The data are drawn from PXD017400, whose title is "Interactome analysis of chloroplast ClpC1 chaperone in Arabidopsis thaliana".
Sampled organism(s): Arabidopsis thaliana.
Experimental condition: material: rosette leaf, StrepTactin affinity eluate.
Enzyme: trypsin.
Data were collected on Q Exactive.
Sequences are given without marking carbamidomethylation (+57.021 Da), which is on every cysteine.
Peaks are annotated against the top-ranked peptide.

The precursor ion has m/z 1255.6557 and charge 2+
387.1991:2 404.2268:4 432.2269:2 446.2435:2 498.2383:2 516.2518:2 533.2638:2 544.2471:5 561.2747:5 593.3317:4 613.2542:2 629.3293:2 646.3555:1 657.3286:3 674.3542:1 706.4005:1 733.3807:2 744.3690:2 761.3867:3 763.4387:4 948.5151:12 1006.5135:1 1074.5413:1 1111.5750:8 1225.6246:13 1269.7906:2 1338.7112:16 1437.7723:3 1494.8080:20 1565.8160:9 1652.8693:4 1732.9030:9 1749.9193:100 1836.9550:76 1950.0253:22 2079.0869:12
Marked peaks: {"y_5": 593.3317, "y_7 +GL": 763.4387, "y_9 +GQ": 948.5151, "y_10 +Y": 1111.5750, "y_11 +N": 1225.6246, "y_12 +L": 1338.7112, "y_13 +V": 1437.7723, "y_14 +G": 1494.8080, "y_15 +A": 1565.8160, "y_16 +S": 1652.8693, "y_17 +P": 1749.9193, "y_18 +S": 1836.9550, "y_19 +I": 1950.0253, "y_20 +E": 2079.0869, "b_4": 432.2269, "b_5 +E": 561.2747, "b_6 +I": 674.3542, "b_7 +S": 761.3867, "y_17-NH3": 1732.9030, "b_5-NH3": 544.2471, "b_6-NH3": 657.3286, "b_7-NH3": 744.3690, "a_6": 646.3555, "int QGLF": 446.2435}
Candidates, best first:
1) FGNIEISPSAGVLNYGQGLFEGLK 99%
Elemental formula: C115H176N28O35 | Monoisotopic mass: 2509.2853 Da | Error: +4.6 ppm | Share of listed intensity explained: 93% | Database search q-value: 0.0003 | Precursor neutral mass: 2509.297 Da